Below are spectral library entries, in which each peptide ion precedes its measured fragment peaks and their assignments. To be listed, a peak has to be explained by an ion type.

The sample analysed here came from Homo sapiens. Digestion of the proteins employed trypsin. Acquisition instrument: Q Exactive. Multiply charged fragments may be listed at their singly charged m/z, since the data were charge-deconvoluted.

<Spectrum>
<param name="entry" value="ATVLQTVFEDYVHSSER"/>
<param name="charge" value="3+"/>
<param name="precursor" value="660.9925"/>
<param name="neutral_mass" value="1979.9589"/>
<MZ>155.081 173.128 175.118 185.164 201.123 213.158 242.148 254.148 272.158 439.213 478.228 615.284 634.782 734.839 992.434 1121.495 1268.547 1579.701</MZ>
<height>0.18 0.14 0.24 0.11 0.10 0.11 0.12 0.65 0.11 0.14 0.24 0.61 0.18 0.22 0.22 0.62 0.50 1.00</height>
<ion>"b_2-H2O" "internal TV-CO" "y_1" "internal VL-CO" "internal TV" "internal VL" "internal LQ" "b_3-H2O" "b_3" "y_7^2+" "y_4" "y_5" "y_10^2+" "y_12^2+" "y_8" "y_9" "y_10" "y_13-NH3"</ion>
</Spectrum>
P(correct): 99%

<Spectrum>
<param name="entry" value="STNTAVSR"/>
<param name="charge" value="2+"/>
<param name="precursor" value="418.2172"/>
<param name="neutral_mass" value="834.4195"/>
<MZ>158.091 161.092 171.076 173.092 175.118 188.102 189.087 198.086 216.097 245.124 262.150 269.124 285.117 287.135 303.129 315.171 361.218 386.164 404.178 415.231 432.255 515.291 533.302 629.335 630.321 647.345 730.380</MZ>
<height>0.01 0.24 0.09 0.01 0.11 0.05 0.19 0.05 0.11 0.05 0.16 0.01 0.02 0.02 0.01 0.10 0.29 0.02 0.01 0.01 0.50 0.02 0.47 0.12 0.32 1.00 0.03</height>
<ion>"y_1-NH3" "a_2" "b_2-H2O" "internal TA" "y_1" "internal TN-CO" "b_2" "internal TN-H2O" "internal TN" "y_2-NH3" "y_2" "internal NTA-H2O" "b_3-H2O" "internal NTA" "b_3" "y_6-H2O^2+" "y_3" "b_4-H2O" "b_4" "y_4-NH3" "y_4" "y_5-H2O" "y_5" "y_6-H2O" "y_6-NH3" "y_6" "y_7-H2O"</ion>
</Spectrum>
P(correct): 99%

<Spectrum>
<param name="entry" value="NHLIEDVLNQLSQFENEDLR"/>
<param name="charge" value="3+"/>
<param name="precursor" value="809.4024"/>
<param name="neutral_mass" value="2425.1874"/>
<MZ>175.117 216.097 228.132 252.107 288.201 588.810 722.343 775.359 821.412 922.427 934.499 1120.491 1137.512</MZ>
<height>0.07 0.10 0.10 0.13 0.22 0.15 0.16 0.36 0.70 0.38 0.41 0.14 1.00</height>
<ion>"y_1" "internal SQ" "internal LN" "b_2" "y_2" "b_10^2+" "b_6" "y_6" "b_7" "y_7" "b_8" "y_9-NH3" "y_9"</ion>
</Spectrum>
P(correct): 99%